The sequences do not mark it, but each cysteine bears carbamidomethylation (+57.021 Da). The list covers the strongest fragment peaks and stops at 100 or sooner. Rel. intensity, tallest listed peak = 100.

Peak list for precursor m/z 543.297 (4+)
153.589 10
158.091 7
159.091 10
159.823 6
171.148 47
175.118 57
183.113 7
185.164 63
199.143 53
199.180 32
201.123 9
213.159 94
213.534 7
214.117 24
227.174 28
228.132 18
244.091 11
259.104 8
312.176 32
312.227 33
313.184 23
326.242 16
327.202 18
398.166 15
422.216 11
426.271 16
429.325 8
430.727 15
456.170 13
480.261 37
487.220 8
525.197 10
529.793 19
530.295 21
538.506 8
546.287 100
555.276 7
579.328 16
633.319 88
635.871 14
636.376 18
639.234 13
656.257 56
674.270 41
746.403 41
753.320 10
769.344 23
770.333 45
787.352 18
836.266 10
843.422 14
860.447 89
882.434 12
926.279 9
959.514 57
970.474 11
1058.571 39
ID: QTADGSNLILVVVNLSPHHR
Reliability: 0.99
Close rivals: n/a
Calculated monoisotopic mass: 2169.1654 Da | Matched intensity: 89% | Cleavages seen: 12 of 19 | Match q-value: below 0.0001 | From protein: Alpha-1,4-glucan:maltose-1-phosphate maltosyltransferase (glgE, A0A0K2GI06) | Taxon: Nitrospira moscoviensis | Order not shown by the fragments: Q1-N7, P17-H18
Ions assigned:
- 175.12: y(1)
- 312.18: y(2)
- 546.29: y(4)
- 633.32: y(5)
- 746.40: y(6)
- 860.45: y(7)
- 430.73: y(7)^2
- 959.51: y(8)
- 480.26: y(8)^2
- 529.79: y(9)^2
- 579.33: y(10)^2
- 635.87: y(11)^2
- 674.27: b(7)
- 787.35: b(8)
- 158.09: y(1)-NH3
- 843.42: y(7)-NH3
- 422.22: y(7)-NH3^2
- 398.17: b(4)-H2O
- 456.17: b(5)-NH3
- 656.26: b(7)-H2O
- 769.34: b(8)-H2O
- 770.33: b(8)-NH3
- 882.43: b(9)-H2O
- 171.15: int VV-CO
- 183.11: int LS-H2O
- 185.16: int LV-CO
- 199.14: int VV
- 199.18: int LI-CO
- 201.12: int LS
- 213.16: int LV
- 214.12: int VN
- 227.17: int LI
- 228.13: int NL
- 244.09: int ADG
- 259.10: int GSN
- 312.23: int LVV
- 313.18: int VVN
- 326.24: int ILV
- 327.20: int VNL
- 426.27: int VVNL
- 530.30: y(9)^2+i
- 636.38: y(11)^2+i

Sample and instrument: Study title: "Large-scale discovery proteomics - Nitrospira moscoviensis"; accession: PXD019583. Source species: Nitrospira moscoviensis. Sample conditions: run type: fraction series; strain: M-1; genome: NZ_CP011801.1; material: cells; medium: NOB mineral salts medium with nitrite; setting: membrane bioreactor, steady state; extract: soluble protein fraction, high pH reversed-phase fractionated; fraction: high pH fraction 8. Digested with trypsin. Which instrument? Q Exactive.